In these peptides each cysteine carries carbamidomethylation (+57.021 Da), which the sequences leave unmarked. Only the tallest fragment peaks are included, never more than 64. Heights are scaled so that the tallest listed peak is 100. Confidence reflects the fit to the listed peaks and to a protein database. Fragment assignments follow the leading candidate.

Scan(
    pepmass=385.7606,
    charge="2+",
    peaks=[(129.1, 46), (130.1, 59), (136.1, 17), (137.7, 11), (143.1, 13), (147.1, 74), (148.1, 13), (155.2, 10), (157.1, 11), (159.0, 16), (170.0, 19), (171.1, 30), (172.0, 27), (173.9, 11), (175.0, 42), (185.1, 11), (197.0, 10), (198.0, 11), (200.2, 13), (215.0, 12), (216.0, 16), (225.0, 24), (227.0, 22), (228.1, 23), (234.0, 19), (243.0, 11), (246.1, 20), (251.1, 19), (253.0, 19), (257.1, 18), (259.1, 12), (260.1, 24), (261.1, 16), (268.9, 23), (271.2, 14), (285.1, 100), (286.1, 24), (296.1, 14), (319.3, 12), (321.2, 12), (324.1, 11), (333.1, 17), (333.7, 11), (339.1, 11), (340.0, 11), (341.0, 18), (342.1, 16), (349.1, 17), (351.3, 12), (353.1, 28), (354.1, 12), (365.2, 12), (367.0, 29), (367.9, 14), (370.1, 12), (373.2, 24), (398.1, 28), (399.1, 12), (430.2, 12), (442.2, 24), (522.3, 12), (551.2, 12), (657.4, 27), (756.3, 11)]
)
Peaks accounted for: 147.1 y(1) +K, 260.1 y(2) +L, 373.2 y(3) +L, 657.4 y(6) +GNI, 171.1 b(2) +LG, 285.1 b(3) +N, 398.1 b(4) +I, 129.1 y(1)-H2O, 143.1 a(2), 257.1 a(3)
Ranking:
1. LGNILLK, near certain
Chemical formula: C36H67N9O9; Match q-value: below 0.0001; Species: Trichodesmium erythraeum; Order not shown by the fragments: none

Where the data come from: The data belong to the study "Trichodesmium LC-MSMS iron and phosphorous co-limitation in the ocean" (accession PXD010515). Biological source: Trichodesmium erythraeum IMS101. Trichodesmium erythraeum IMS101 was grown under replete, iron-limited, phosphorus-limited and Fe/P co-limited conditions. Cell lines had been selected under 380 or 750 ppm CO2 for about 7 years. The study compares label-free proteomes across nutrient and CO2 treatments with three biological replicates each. The sample: strain: IMS101. Digestion enzyme: trypsin. Acquisition instrument: Orbitrap Fusion. MS2 resolution: low (0.5 m/z tolerance).